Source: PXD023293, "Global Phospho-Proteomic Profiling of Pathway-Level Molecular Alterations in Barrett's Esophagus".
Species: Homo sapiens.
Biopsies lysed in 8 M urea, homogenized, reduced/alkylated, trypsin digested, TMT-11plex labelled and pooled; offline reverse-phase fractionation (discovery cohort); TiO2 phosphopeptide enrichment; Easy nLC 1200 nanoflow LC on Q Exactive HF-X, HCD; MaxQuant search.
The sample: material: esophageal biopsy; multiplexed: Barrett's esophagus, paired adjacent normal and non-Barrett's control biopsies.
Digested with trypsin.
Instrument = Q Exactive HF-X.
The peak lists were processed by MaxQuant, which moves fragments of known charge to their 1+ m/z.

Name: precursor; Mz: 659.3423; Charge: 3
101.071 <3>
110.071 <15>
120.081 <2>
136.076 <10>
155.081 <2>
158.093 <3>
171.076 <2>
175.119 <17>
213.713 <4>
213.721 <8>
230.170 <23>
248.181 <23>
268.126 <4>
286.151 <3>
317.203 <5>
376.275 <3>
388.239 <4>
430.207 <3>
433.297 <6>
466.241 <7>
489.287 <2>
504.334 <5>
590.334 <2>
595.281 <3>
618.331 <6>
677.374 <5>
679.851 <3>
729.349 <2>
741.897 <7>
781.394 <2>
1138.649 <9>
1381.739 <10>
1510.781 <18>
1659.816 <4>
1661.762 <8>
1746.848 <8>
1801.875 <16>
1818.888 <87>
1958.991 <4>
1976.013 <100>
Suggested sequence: (tmt)-SATEYK(tmt)NEEYQR
Estimated probability: 99%
Mods: a TMT 6/10/11-plex tag on the N-terminus and a TMT 6/10/11-plex tag on K6 | Elemental formula: C80[13C]8H136N20[15N]2O29 | Monoisotopic mass: 1975.0053 Da | Precursor mass error: -0.1 ppm | Protein match: YTH domain-containing protein 1 (YTHDC1, Q96MU7) | Taxon: Homo sapiens | Residues the ladder does not order: N7-E8, Y10-Q11
Matched peaks: imm Q 101.071; imm Y 136.076; y(1)-NH3 158.093; y(1) 175.119; cleaved tag 230.170; y(2)-NH3 286.151; b(1) 317.203; b(2) 388.239; y(3) 466.241; b(3) 489.287; a(4) 590.334; y(4) 595.281; b(4) 618.331; y(8)++ 679.851; b(5) 781.394; b(6) 1138.649; b(8) 1381.739; b(9) 1510.781; y(11) 1659.816; precursor 1976.013